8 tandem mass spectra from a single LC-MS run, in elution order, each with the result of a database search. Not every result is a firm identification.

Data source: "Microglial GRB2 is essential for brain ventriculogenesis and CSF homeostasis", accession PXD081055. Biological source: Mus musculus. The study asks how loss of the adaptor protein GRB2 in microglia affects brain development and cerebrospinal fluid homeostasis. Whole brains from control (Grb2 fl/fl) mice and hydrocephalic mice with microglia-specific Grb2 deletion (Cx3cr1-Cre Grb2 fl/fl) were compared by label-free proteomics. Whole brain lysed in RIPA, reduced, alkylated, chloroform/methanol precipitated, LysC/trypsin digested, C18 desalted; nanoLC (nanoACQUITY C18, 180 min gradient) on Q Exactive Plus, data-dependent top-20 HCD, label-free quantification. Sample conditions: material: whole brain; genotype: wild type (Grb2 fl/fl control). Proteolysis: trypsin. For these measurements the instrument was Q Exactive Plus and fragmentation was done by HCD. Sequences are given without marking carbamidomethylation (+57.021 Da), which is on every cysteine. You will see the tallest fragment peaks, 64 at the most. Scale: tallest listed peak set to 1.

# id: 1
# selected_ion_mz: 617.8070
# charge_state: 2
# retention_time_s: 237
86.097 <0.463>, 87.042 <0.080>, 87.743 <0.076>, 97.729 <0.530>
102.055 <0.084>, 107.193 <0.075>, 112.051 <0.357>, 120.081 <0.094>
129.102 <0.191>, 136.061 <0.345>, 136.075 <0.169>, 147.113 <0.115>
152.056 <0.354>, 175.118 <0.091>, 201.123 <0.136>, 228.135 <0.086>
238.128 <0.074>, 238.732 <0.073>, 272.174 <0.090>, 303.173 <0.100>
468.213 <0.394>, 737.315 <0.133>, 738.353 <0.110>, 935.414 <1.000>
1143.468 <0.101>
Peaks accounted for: none
Candidate sequences: no confident match

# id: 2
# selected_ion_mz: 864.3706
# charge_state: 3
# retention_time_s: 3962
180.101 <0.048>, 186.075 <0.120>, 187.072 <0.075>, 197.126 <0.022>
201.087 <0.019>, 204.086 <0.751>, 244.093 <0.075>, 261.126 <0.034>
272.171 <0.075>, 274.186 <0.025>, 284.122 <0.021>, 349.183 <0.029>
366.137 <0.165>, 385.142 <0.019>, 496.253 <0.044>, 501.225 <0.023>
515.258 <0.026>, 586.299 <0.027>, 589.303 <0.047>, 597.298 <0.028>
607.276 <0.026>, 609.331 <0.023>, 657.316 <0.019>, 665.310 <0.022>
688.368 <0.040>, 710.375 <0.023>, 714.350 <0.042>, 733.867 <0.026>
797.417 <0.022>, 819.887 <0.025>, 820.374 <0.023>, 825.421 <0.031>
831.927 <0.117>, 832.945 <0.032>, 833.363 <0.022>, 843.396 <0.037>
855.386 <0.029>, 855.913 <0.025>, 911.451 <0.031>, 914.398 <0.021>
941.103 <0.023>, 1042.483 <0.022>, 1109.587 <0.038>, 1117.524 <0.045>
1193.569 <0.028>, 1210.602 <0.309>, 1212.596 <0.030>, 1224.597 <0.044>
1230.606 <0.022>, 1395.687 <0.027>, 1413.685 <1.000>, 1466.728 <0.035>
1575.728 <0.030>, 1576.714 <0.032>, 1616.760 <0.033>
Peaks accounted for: none
Candidate sequences: unassigned

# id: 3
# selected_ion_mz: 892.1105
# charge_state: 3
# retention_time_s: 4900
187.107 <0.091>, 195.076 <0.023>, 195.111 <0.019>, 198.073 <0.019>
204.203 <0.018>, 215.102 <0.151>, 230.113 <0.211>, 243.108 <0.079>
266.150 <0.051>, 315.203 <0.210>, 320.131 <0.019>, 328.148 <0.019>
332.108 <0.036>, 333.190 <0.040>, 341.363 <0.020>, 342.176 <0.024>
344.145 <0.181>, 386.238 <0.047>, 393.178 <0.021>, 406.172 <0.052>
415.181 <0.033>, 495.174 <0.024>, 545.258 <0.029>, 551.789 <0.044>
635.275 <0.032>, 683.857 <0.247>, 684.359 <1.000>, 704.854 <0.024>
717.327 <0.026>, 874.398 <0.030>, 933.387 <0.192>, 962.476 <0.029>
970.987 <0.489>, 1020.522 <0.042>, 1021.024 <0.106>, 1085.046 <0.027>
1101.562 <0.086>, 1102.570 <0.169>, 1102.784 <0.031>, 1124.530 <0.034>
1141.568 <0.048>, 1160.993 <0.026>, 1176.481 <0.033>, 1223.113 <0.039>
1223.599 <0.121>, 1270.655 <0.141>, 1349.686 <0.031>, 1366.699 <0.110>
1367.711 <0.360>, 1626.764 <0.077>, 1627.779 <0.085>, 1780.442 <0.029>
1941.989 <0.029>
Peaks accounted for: y3 +PAK = 315.203 | y4 +A = 386.238 | y18^2 = 970.987 | y19^2 +V = 1020.522 | y21^2 +NQ = 1141.568 | y22^2 +Y = 1223.113 | b2 +TQ = 230.113 | b3 +Y = 393.178 | b5 +NQ = 635.275 | y18-NH3^2 = 962.476 | b6-NH3 = 717.327 | int(SED) = 332.108 | int(NQV) = 342.176 | int(QYN) = 406.172
Candidate sequences: {"TQYNQVPSEDFERAPQSPTLAPAK": 0.90}
Theoretical neutral mass: 2673.3035 Da | Mass error: +2.3 ppm | Share of listed intensity explained: 25% | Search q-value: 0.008

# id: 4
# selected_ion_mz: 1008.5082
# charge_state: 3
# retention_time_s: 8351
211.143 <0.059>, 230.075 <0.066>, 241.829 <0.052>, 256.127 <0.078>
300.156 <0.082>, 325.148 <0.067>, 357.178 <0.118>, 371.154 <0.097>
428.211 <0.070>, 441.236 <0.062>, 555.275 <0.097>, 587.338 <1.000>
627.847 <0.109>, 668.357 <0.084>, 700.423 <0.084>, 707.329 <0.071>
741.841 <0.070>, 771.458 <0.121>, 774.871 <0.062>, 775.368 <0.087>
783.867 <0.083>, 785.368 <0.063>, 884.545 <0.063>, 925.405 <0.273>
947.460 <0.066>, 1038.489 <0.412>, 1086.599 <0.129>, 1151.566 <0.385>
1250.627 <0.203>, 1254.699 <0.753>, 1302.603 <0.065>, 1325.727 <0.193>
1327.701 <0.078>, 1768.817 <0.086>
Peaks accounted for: none
Candidate sequences: unknown

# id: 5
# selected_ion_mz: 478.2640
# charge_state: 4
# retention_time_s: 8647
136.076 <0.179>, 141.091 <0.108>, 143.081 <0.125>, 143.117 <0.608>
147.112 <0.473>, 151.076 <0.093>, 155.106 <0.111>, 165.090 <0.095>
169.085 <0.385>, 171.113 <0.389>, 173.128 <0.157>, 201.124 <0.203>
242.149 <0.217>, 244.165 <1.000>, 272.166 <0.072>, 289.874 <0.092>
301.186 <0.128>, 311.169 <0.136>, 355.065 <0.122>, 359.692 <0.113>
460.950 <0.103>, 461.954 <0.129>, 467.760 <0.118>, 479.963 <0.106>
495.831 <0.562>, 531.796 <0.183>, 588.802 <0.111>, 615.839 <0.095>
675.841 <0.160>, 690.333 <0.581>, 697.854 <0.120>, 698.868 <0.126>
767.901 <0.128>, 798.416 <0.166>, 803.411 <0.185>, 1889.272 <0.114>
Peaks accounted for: none
Candidate sequences: none found

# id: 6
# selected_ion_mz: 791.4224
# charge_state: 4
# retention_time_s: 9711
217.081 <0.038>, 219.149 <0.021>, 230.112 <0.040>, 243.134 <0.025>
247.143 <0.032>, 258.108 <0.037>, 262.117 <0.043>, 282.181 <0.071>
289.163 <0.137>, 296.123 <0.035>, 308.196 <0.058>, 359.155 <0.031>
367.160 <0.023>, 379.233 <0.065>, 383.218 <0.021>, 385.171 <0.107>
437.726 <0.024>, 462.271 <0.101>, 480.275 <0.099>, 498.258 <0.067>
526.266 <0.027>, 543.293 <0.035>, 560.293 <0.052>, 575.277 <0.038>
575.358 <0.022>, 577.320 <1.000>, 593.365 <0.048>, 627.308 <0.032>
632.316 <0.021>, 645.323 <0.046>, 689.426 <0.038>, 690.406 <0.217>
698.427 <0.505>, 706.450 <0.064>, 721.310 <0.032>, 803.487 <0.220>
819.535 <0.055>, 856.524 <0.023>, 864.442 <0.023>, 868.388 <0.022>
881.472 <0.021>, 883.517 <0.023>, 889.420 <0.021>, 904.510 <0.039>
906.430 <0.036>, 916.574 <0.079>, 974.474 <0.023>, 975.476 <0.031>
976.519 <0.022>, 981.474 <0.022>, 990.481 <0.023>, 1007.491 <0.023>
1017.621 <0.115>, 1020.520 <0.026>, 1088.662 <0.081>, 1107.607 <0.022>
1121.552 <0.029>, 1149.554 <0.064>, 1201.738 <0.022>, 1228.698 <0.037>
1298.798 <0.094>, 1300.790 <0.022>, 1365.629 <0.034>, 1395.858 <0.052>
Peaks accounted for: none
Candidate sequences: unidentified

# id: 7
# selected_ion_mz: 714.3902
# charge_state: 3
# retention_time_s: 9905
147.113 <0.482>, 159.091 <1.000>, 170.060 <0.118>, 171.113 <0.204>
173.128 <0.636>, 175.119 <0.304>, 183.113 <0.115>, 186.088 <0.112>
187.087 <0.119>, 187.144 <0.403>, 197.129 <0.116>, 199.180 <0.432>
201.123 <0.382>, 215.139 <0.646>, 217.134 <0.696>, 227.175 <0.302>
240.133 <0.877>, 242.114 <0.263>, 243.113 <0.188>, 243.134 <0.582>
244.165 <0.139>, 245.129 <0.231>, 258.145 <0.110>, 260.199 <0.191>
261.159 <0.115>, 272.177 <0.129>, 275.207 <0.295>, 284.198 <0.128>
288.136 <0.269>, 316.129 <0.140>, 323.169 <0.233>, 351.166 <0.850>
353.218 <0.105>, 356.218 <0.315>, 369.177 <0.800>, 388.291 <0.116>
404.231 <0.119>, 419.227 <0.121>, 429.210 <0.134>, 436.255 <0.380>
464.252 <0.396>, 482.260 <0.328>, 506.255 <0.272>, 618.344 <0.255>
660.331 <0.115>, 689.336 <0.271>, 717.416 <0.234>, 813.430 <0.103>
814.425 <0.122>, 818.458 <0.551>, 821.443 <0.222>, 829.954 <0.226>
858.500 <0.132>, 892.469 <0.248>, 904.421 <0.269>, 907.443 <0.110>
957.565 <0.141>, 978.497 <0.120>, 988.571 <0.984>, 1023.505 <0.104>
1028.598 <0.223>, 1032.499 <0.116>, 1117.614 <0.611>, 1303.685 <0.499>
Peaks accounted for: none
Candidate sequences: unidentified

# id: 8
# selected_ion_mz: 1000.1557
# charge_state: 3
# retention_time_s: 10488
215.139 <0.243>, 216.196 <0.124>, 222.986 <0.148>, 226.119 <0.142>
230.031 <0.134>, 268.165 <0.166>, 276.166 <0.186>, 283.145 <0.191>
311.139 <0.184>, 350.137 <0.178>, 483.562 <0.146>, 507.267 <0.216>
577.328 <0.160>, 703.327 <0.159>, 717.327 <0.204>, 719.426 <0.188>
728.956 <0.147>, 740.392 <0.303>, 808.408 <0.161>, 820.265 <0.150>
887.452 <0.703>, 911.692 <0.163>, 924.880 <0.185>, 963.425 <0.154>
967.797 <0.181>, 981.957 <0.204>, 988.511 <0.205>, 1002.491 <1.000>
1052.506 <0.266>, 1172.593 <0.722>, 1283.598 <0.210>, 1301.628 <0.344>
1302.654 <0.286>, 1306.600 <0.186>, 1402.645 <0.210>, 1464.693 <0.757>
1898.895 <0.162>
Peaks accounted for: none
Candidate sequences: none found